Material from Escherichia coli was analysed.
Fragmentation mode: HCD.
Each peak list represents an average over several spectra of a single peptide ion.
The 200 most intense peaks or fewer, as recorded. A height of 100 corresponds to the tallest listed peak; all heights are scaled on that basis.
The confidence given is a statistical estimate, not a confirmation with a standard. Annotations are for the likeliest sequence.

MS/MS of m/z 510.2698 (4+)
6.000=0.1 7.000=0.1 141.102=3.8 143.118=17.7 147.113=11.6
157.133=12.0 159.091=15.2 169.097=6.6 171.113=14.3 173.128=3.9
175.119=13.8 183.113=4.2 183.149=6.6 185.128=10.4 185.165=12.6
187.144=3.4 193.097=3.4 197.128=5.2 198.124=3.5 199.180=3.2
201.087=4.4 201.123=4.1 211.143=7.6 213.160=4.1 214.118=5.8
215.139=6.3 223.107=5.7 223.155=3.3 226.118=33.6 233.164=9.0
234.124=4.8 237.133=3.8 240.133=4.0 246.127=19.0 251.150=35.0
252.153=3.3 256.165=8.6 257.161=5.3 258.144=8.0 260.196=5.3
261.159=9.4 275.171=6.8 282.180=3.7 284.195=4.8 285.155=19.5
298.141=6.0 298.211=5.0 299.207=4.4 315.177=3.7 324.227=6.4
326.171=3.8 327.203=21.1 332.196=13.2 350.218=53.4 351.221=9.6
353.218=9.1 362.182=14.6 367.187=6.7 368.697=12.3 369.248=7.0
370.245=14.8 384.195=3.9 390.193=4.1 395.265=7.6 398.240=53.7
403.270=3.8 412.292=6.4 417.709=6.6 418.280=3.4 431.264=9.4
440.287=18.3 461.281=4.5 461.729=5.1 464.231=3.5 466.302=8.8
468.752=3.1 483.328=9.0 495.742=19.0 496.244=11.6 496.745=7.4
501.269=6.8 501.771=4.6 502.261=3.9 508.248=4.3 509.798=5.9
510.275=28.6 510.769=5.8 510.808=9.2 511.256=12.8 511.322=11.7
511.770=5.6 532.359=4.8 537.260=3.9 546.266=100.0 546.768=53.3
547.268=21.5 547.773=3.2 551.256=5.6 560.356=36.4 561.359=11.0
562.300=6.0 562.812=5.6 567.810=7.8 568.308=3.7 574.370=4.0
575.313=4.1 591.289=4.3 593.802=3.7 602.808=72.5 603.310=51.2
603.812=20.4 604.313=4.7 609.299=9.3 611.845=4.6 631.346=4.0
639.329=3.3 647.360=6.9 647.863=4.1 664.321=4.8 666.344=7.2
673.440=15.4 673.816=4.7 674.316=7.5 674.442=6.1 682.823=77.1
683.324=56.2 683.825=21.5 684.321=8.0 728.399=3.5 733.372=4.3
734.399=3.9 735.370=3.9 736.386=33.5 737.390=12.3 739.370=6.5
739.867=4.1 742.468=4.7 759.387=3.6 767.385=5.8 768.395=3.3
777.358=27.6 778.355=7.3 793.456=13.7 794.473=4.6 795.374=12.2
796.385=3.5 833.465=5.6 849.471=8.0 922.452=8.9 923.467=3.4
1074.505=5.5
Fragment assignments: 175.119 -> y1 +R, 464.231 -> y4 +SMA, 551.256 -> y5 +S, 777.358 -> y7 +PE, 251.150 -> b2 +LH, 350.218 -> b3 +V, 560.356 -> b5 +PL, 673.440 -> b6 +I, 833.465 -> b7 +C(+57.02), 1074.505 -> y10-H2O, 674.316 -> y12-H2O^2+, 923.467 -> b17-H2O^2+, 223.155 -> a2, 532.359 -> a5, 510.275 -> prec^4+, 252.153 -> b2 isotope, 351.221 -> b3 isotope, 561.359 -> b5 isotope, 674.442 -> b6 isotope, 778.355 -> y7 isotope
Candidates, best first: {"LHVPLIC(+57.02)ITGR(+0.98)PESSMAR": "highly likely"}
Theoretical neutral mass: 2037.0500 Da | From protein: Arabinose 5-phosphate isomerase KdsD (kdsD, P45395) | Taxon: Escherichia coli | Residues the ladder does not order: L1-H2, P4-L5, I8-R11, P12-E13, S15-A17